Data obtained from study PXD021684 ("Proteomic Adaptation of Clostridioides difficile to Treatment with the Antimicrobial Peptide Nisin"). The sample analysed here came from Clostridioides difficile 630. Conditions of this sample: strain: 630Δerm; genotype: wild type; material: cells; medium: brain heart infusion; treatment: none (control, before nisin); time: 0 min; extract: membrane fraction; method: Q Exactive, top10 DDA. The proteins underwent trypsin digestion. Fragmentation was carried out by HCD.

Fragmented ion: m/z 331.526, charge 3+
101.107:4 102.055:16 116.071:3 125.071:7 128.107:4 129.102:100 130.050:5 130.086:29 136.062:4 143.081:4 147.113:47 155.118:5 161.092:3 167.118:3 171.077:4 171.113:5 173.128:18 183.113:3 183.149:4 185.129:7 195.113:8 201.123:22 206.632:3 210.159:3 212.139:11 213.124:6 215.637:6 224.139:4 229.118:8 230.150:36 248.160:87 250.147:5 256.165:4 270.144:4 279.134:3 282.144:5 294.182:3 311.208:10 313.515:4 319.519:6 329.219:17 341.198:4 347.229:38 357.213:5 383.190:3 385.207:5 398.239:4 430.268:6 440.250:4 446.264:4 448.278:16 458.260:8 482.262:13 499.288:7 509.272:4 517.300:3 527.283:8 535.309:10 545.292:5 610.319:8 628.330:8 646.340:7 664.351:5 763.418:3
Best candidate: TKVESTVTK
Posterior probability: 99%
Other candidates: none
Modified residues: none
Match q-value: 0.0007
Order not fixed by the main ion series: none
Labelled peaks: 147.113 (y1 +K) | 248.160 (y2 +T) | 347.229 (y3 +V) | 448.278 (y4 +T) | 535.309 (y5 +S) | 664.351 (y6 +E) | 763.418 (y7 +V) | 446.264 (y8^2 +K) | 230.150 (b2 +TK) | 329.219 (b3 +V) | 458.260 (b4 +E) | 545.292 (b5 +S) | 646.340 (b6 +T) | 129.102 (y1-H2O) | 130.086 (y1-NH3) | 116.071 (y2-NH3^2) | 430.268 (y4-H2O) | 215.637 (y4-H2O^2) | 517.300 (y5-H2O) | 212.139 (b2-H2O) | 213.124 (b2-NH3) | 311.208 (b3-H2O) | 440.250 (b4-H2O) | 527.283 (b5-H2O) | 628.330 (b6-H2O) | 173.128 (TV-CO internal) | 183.113 (TV-H2O internal) | 201.123 (TV internal) | 229.118 (VE internal) | 357.213 (KVE internal) | 101.107 (immonium K) | 102.055 (immonium E)